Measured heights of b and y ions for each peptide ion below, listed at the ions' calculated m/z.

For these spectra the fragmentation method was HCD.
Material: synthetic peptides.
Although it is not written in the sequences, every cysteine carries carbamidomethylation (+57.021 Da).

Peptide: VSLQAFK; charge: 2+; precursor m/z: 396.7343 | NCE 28
```text
147.113:2174 <y1>
187.108:2147 <b2>
294.181:889 <y2>
365.218:1519 <y3>
493.277:1512 <y4>
606.361:4207 <y5>
693.393:10000 <y6>
```

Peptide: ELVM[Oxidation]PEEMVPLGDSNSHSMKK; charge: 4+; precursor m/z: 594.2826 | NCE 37
```text
147.113:8369 <y1>
243.134:2192 <b2>
275.208:3696 <y2>
342.202:1327 <b3>
434.215:4417 <y12^3>
459.727:1925 <y8^2>
489.238:3088 <b4>
493.280:2487 <y4>
545.751:5347 <y10^2>
602.293:6025 <y11^2>
630.339:1650 <y5>
650.819:10000 <y12^2>
844.376:3652 <b7>
918.446:3154 <y8>
975.416:2800 <b8>
1090.495:7319 <y10>
1203.579:2920 <y11>
```

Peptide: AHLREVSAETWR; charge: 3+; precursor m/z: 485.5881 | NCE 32
```text
175.119:10000 <y1>
209.103:2825 <b2>
239.648:133 <b4^2>
304.169:1117 <b5^2>
322.187:358 <b3>
353.703:768 <b6^2>
361.198:590 <y2>
397.219:1130 <b7^2>
432.738:308 <b8^2>
462.246:4971 <y3>
497.259:303 <b9^2>
547.783:177 <b10^2>
567.289:1235 <y9^2>
591.289:1721 <y4>
607.331:651 <b5>
623.831:8120 <y10^2>
662.326:1360 <y5>
692.360:1379 <y11^2>
706.399:262 <b6>
749.358:1810 <y6>
793.432:282 <b7>
848.426:202 <y7>
864.469:267 <b8>
977.469:249 <y8>
1133.570:132 <y9>
```